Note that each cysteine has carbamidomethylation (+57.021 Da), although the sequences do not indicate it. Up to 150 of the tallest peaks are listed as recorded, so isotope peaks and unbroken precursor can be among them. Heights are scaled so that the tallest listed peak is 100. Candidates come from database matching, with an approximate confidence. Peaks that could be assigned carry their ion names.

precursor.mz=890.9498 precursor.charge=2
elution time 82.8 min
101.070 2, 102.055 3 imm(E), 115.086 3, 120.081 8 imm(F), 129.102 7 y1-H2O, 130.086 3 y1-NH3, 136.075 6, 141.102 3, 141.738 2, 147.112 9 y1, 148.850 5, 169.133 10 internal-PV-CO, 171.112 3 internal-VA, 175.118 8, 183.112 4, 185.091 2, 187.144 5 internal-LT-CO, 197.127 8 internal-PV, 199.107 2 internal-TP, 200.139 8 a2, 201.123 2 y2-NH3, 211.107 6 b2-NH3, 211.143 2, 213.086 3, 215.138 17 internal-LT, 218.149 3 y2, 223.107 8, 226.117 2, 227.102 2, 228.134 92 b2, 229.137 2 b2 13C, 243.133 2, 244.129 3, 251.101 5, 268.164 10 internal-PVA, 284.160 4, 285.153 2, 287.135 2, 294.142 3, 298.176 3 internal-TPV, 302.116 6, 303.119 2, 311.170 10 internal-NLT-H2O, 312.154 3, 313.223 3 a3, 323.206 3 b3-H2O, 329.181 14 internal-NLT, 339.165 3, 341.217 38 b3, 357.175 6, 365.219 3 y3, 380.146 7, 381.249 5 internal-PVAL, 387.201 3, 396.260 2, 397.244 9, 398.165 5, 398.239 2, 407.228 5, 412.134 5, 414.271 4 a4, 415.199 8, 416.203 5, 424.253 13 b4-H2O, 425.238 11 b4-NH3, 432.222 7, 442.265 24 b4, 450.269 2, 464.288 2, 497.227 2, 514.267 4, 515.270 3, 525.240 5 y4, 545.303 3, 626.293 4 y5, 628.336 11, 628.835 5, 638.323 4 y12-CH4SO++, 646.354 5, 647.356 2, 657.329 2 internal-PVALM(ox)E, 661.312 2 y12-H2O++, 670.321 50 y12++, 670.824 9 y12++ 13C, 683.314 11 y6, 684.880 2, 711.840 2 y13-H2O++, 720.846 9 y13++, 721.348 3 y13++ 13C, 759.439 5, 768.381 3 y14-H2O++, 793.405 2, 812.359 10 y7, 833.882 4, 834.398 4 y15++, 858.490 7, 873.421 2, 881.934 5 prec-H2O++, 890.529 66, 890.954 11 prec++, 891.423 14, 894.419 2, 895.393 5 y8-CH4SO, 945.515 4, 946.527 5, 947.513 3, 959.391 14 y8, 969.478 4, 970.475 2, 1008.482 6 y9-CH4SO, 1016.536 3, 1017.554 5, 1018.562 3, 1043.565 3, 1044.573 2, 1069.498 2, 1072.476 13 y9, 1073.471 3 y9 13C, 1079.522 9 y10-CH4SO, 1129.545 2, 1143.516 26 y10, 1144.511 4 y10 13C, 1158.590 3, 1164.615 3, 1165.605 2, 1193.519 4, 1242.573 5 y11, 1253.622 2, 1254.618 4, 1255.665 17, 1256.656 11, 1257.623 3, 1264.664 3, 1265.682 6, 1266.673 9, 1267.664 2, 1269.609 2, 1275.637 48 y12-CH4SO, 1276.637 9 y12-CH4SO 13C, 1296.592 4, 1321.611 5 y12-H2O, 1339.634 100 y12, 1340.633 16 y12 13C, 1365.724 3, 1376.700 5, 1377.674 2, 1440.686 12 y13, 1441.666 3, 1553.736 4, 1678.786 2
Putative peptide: INLTPVALM(ox)EGTCFAK (99%)
Modified residues: oxidation on M9 | Matched intensity: 63% | Bonds covered: 15 of 15 | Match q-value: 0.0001 | Neutral mass: 1779.885 Da | Residues the ladder does not order: none

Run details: The sample was prepared from Marchantia polymorpha. Proteins were subjected to digestion with trypsin. Fragmentation: HCD; instrument: Q Exactive Plus.